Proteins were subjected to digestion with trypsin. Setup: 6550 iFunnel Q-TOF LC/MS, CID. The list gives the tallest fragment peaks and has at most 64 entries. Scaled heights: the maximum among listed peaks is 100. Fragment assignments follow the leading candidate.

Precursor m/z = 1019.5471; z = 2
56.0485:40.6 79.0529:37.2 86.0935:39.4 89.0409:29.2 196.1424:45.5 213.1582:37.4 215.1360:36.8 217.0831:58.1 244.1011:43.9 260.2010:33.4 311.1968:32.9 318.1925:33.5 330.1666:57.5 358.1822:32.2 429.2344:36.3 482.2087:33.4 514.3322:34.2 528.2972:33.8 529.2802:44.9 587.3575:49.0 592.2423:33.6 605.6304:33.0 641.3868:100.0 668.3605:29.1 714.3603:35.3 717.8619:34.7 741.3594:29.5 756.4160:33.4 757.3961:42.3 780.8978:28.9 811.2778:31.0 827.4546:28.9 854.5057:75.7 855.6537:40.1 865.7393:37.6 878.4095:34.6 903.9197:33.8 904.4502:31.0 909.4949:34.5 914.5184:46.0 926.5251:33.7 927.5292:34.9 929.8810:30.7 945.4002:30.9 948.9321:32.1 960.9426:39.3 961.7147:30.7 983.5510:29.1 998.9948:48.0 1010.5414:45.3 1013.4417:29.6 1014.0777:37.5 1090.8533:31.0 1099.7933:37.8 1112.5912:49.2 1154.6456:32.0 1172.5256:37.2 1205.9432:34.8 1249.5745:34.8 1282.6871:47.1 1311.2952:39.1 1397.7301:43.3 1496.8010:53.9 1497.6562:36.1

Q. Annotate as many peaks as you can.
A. 587.3575: y5 | 854.5057: y8 | 983.5510: y9 | 1112.5912: y10 | 1282.6871: y12 | 1397.7301: y13 | 1496.8010: y14 | 213.1582: b2 | 429.2344: b4 | 641.3868: b6 | 756.4160: b7 | 926.5251: b9 | 1010.5414: p-H2O^2 | 330.1666: int(LTD) | 86.0935: immonium L/I | 927.5292: b9 isotope

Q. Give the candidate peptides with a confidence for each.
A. {"VLTDLVDGLEEPAVAVELR": 0.90}

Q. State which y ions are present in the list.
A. y5, y8, y9, y10, y12, y13 and y14.

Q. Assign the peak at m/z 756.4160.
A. m/z 756.4160 is assigned as b7, that is, the first 7 residues (VLTDLVD), charge 1+.

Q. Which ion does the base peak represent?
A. Ion b6 is the peak at m/z 641.3868: the first 6 residues (VLTDLV), charge 1+.